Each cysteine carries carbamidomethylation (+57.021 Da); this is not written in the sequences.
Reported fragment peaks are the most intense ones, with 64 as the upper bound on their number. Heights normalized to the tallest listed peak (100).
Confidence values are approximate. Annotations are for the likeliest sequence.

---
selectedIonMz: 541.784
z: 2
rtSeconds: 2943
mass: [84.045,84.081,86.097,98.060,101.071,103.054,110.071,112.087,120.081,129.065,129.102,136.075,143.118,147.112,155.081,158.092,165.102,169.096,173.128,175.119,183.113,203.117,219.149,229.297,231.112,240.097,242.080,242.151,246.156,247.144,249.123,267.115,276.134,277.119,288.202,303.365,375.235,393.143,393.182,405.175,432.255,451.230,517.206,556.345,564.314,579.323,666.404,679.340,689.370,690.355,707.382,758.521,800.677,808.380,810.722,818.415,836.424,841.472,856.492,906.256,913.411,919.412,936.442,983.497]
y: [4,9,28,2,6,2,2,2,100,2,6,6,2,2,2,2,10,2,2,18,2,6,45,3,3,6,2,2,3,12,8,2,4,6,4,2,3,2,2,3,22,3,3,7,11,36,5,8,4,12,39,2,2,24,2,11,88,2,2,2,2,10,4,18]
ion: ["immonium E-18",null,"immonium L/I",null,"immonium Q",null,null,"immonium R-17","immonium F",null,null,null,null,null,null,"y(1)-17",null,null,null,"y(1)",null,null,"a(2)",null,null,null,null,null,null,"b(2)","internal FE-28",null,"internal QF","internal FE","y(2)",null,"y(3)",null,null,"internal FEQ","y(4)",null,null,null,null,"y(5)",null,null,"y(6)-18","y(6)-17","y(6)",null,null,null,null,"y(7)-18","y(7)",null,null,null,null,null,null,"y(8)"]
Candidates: {"VFEQFGSIR": "very high, 99%"}
Modifications: none
Molecular formula: C50H75N13O14
Monoisotopic mass: 1081.5556 Da
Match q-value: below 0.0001
Protein: Heterogeneous nuclear ribonucleoprotein l (Hnrnp l), putative (C4QB35)
Protein positions: 47-55
Organism: Schistosoma mansoni
Order not shown by the fragments: none

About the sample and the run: This sample is of Schistosoma mansoni origin. Sample conditions: material: esophageal fragment of adult worm; time: adult, 45 days after mouse infection. For digestion, trypsin was used. Acquired on Q Exactive HF.